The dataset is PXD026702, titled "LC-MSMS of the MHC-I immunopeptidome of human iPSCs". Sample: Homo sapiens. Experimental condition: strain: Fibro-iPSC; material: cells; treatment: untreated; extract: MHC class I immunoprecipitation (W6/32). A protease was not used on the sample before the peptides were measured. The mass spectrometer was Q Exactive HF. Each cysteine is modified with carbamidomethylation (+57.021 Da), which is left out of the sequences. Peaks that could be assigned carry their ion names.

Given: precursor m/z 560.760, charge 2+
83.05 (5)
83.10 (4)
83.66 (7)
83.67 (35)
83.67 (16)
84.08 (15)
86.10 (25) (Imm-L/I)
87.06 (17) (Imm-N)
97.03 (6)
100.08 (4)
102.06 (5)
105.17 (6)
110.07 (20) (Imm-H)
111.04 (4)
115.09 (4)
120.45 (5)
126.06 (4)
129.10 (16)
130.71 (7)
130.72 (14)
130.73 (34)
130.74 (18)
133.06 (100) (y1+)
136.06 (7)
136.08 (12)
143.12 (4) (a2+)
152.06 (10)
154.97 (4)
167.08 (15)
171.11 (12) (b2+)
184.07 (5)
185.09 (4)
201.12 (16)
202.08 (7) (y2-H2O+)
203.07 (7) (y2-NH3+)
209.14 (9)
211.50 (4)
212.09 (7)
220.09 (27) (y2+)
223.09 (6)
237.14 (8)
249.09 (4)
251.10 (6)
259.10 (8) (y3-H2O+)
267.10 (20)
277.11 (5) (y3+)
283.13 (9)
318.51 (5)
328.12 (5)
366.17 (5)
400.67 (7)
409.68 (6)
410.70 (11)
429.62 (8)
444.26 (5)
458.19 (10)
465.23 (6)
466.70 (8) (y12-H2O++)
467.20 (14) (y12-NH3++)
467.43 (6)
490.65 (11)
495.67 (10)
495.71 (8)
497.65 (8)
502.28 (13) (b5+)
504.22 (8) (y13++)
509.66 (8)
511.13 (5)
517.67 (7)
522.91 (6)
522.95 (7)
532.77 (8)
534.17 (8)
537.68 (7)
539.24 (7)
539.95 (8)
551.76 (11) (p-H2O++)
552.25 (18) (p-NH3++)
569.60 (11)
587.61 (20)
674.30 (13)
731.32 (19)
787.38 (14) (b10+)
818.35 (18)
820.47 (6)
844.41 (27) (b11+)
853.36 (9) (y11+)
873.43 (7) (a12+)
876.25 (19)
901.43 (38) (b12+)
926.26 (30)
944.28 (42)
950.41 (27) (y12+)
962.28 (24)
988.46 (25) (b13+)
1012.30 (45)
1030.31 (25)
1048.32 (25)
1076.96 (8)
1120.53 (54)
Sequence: LGPPHGGGGGGGSN - very high, 99%
Elemental formula: C45H69N17O17
Theoretical neutral mass: 1119.5057 Da
Explained intensity: 34%
Bonds covered: 8 of 13
Protein: Regulation of nuclear pre-mRNA domain-containing protein 2 (RPRD2, Q5VT52)